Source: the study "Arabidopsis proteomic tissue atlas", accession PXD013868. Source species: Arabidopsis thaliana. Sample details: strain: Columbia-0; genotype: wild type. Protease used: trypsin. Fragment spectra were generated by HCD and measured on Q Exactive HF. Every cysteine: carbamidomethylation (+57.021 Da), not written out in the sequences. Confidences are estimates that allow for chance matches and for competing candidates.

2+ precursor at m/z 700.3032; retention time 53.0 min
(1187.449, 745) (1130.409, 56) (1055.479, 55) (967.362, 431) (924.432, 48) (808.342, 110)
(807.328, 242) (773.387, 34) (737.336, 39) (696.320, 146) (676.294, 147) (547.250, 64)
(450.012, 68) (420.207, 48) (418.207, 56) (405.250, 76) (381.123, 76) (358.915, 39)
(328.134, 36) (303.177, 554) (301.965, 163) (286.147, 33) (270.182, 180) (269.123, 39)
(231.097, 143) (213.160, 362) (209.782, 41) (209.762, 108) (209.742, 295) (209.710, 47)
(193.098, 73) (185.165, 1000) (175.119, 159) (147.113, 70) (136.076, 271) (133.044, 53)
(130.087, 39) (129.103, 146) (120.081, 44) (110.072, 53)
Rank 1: LVGYCMEEDQR (high)
Mods: only the fixed ones
Elemental formula: C57H90N16O21S2
Matched intensity: 68%
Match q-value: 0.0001
Order not shown by the fragments: L1-V2
Fragment matches:
175.12  y1 +R
303.18  y2 +Q
418.21  y3 +D
547.25  y4 +E
676.29  y5 +E
807.33  y6 +M
967.36  y7 +C
1187.45  y9 +GY
213.16  b2 +LV
270.18  b3 +G
286.15  y2-NH3
185.17  a2
381.12  internal GYC
133.04  imm C(cam)
136.08  imm Y